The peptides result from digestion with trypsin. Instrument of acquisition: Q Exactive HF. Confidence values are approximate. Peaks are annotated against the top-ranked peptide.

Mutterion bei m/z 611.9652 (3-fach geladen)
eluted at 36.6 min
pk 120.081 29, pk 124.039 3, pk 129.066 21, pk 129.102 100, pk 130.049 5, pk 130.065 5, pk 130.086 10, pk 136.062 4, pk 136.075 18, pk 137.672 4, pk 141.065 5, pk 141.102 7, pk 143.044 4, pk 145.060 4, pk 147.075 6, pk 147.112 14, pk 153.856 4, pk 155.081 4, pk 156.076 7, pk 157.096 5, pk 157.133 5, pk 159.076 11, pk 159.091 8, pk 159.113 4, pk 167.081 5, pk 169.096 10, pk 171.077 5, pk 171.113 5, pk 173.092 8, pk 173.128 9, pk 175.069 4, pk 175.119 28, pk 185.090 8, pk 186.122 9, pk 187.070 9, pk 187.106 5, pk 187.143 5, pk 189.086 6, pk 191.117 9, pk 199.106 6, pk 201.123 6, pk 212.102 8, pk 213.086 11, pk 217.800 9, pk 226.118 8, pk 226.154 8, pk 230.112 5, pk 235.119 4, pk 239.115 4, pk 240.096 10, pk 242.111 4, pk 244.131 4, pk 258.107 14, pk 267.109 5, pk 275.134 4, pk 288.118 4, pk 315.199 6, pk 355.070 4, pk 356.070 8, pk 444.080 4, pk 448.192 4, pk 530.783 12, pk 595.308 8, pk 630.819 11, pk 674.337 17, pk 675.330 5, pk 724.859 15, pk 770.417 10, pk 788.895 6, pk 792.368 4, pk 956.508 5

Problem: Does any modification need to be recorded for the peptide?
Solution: No reportable modification.

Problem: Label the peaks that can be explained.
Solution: 175.12 y1; 129.07 b2; 674.34 y13 2+; 724.86 y14 2+; 258.11 b3; 530.78 y10 2+; 630.82 y12 2+; 240.10 b3-H2O; 770.42 y8-NH3; 595.31 y11 2+; 159.09 imm(W); 788.90 y15 2+; 315.20 y6 2+; 956.51 y9-NH3; 230.11 a3; 288.12 int. SAE

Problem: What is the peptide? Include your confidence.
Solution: AGEQTSAESWGTGRAVAR
Conf.: secure

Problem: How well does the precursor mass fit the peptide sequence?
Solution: Computed m/z 611.9661, giving -1.5 ppm error.

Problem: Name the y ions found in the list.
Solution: y1, y6, y10, y11, y12, y13, y14 and y15.

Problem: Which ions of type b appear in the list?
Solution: b2 and b3.